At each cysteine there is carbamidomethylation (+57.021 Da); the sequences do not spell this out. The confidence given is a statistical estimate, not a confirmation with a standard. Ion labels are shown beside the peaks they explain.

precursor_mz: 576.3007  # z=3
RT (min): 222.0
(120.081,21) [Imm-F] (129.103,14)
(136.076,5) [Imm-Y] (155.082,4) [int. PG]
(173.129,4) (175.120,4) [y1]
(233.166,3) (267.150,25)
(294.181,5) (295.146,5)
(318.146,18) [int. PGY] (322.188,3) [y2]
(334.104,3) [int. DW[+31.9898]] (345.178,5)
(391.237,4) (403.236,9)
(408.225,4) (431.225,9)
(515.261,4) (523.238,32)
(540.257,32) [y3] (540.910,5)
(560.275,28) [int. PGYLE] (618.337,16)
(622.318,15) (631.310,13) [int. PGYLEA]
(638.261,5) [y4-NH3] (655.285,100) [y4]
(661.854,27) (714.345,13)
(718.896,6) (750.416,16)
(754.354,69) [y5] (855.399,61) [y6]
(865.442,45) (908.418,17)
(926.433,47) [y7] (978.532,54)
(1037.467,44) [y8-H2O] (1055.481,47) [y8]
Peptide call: LKPGYLEATVDW[+31.9898]FR, probability 90%
PTMs: dioxidation on W12; Calculated mass: 1725.8726 Da; Bond coverage: 8 of 13; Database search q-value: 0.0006; Measured neutral mass: 1725.880 Da

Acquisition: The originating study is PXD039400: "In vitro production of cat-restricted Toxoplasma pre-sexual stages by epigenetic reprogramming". Species listed for the study: Homo sapiens and Toxoplasma gondii RH. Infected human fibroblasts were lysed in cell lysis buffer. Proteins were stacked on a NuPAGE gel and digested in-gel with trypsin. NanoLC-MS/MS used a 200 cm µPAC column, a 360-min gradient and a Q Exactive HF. Experimental condition: strain: RH AP2XII-1 mAID / AP2XI-2 mAID; material: infected human foreskin fibroblast cells; genotype: AP2XII-1 and AP2XI-2 conditional double knockdown (auxin-inducible degron); treatment: indole-3-acetic acid (AP2 depletion); time: 48 h; medium: DMEM with 10% fetal bovine serum. Proteins were proteolysed with trypsin. The measurements were made on Q Exactive HF.